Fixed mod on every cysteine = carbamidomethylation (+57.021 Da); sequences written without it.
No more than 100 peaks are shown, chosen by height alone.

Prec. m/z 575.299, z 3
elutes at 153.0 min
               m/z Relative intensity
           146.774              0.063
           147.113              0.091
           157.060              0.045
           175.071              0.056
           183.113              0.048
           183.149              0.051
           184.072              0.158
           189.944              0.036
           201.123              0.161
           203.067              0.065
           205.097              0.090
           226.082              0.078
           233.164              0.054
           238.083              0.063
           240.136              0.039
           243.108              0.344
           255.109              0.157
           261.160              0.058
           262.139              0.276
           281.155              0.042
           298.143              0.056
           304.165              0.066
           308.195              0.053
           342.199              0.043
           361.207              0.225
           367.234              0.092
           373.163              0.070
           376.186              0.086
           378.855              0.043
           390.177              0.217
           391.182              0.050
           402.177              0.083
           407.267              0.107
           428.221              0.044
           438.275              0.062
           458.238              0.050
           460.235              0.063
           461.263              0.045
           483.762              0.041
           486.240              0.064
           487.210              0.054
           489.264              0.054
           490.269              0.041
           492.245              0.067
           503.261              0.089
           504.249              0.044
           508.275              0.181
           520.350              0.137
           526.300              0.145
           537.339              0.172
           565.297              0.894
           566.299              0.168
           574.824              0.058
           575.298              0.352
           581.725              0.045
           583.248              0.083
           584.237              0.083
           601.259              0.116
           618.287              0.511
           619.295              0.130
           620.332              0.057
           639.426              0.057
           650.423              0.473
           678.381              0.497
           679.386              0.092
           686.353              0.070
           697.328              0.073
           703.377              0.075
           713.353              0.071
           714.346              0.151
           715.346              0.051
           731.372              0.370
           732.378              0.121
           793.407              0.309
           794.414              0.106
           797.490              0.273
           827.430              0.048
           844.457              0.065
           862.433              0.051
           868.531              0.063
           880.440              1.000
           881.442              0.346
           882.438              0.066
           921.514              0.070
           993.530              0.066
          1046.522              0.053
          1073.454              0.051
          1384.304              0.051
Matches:
1) NQFLDLLSDIGFVDK (prob. 90%)
Formula: C79H122N18O25
Calculated monoisotopic mass: 1722.8829 Da
Explained intensity: 68%
Backbone bonds with an ion: 13 of 14
Measured neutral mass: 1722.875 Da
Residues whose order the peaks leave open: N1-Q2
What each peak is: y1 = 147.113, y2 = 262.139, y3 = 361.207, y4 = 508.275, y5 = 565.297, y6 = 678.381, y7 = 793.407, y8 = 880.440, y9 = 993.530, b2 = 243.108, b3 = 390.177, b4 = 503.261, b5 = 618.287, b6 = 731.372, b7 = 844.457, b9 = 1046.522, y4-H2O = 490.269, y8-H2O = 862.433, b2-NH3 = 226.082, b5-NH3 = 601.259, b6-NH3 = 714.346, b7-NH3 = 827.430, a6 = 703.377, precursor 3+ = 575.298, int(SD-CO) = 175.071, int(LS-H2O) = 183.113, int(LS) = 201.123, int(SD) = 203.067, int(GF) = 205.097, int(FL-CO) = 233.164, int(FL) = 261.160, int(GFV) = 304.165, int(LDL) = 342.199, int(FLD) = 376.186, b3 13C = 391.182, y5 13C = 566.299, b5 13C = 619.295, y6 13C = 679.386, b6-NH3 13C = 715.346, b6 13C = 732.378, y7 13C = 794.414, y8 13C = 881.442, y8 13C2 = 882.438

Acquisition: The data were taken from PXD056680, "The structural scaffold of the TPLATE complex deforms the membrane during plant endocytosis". This sample is of Arabidopsis thaliana origin. Protease: trypsin.